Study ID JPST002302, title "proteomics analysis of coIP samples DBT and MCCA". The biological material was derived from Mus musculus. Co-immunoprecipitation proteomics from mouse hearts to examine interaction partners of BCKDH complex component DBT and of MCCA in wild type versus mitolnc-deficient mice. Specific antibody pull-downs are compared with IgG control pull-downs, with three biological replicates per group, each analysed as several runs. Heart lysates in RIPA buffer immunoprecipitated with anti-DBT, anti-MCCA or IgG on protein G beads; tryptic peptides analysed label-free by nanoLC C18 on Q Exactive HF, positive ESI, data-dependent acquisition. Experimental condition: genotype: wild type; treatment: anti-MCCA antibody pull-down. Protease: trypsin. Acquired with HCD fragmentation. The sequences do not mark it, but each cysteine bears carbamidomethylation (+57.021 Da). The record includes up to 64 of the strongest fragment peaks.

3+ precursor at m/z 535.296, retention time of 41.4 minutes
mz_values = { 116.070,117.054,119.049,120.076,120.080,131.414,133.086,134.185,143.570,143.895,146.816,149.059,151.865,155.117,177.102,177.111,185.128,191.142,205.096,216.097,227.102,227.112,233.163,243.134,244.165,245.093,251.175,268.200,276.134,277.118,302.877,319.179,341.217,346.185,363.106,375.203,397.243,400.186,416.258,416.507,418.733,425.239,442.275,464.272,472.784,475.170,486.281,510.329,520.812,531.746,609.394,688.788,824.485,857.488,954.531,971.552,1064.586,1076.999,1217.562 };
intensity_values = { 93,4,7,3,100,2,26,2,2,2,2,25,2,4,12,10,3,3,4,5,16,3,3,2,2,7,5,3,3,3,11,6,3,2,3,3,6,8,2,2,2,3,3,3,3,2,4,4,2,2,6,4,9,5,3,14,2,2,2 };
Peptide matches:
1. [+26.0157]-LKEIVTNFLAGFEP (prob. 0.85)
Modifications: an acetaldehyde adduct on the N-terminus
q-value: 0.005
Precursor neutral mass: 1602.866 Da
Stretches of unproven order: L1-K2, T6-N7, L9-E13
What each peak is: [(116.07, "y_1 +P"), (268.20, "b_2 +[+26.0157]-LK"), (397.24, "b_3 +E"), (510.33, "b_4 +I"), (609.39, "b_5 +V"), (824.49, "b_7 +TN"), (971.55, "b_8 +F"), (486.28, "b_8++"), (227.10, "y_2-H2O"), (251.18, "b_2-NH3"), (954.53, "b_8-NH3"), (177.10, "int(GF-CO)"), (185.13, "int(LA)"), (205.10, "int(GF)"), (216.10, "int(TN)"), (243.13, "int(EI)"), (276.13, "int(AGF)"), (277.12, "int(FE)"), (375.20, "int(NFL)"), (120.08, "imm(F)")]